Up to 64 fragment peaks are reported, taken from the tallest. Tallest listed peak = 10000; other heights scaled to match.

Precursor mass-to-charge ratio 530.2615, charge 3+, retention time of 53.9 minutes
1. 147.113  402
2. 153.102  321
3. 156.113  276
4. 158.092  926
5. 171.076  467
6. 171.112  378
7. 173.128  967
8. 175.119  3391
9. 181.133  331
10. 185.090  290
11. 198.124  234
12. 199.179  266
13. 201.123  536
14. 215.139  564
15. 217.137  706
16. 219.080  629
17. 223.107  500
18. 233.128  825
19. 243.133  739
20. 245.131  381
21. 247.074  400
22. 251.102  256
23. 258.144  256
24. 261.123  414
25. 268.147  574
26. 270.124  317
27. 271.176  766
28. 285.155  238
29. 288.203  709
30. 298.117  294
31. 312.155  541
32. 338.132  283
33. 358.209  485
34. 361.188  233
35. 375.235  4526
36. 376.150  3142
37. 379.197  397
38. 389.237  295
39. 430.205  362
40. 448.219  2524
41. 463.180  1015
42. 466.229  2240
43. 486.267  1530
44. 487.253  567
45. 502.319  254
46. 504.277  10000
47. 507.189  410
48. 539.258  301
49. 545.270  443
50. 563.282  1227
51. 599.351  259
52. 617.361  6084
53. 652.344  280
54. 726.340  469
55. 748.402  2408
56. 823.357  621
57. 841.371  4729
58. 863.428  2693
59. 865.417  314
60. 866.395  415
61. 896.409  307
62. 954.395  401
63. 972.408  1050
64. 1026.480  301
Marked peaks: 175.12 [y1], 288.20 [y2], 375.24 [y3], 504.28 [y4], 617.36 [y5], 748.40 [y6], 863.43 [y7], 379.20 [b3], 466.23 [b4], 563.28 [b5], 726.34 [b6], 841.37 [b7], 972.41 [b8], 158.09 [y1-NH3], 271.18 [y2-NH3], 358.21 [y3-NH3], 486.27 [y4-H2O], 487.25 [y4-NH3], 599.35 [y5-H2O], 198.12 [b2-H2O], 361.19 [b3-H2O], 448.22 [b4-H2O], 545.27 [b5-H2O], 823.36 [b7-H2O], 954.40 [b8-H2O], 173.13 [int SI-CO], 185.09 [int SP], 201.12 [int SI], 215.14 [int LE-CO], 217.14 [int ML-CO], 219.08 [int DM-CO], 223.11 [int SY-CO], 233.13 [int PY-CO], 243.13 [int LE], 245.13 [int ML], 247.07 [int DM], 251.10 [int SY], 261.12 [int PY], 338.13 [int SYS], 376.15 [int PYD], 463.18 [int SPYD], 507.19 [int PYDM]
Top hit: KSYSPYDMLESIR
Conf.: very strong, 99%
Lower-ranked matches: none
Explained intensity: 89%
Bond coverage: 10 of 12
Specificity: one end was not made by the enzyme
Order not shown by the fragments: K1-Y3

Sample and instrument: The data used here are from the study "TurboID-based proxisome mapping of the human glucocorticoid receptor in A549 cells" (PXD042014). Material from Homo sapiens was analysed. Conditions of this sample: strain: A549; material: cells; extract: streptavidin pull-down of biotinylated proteins. Cleaved with trypsin. Fragment spectra were generated by HCD and measured on Q Exactive HF.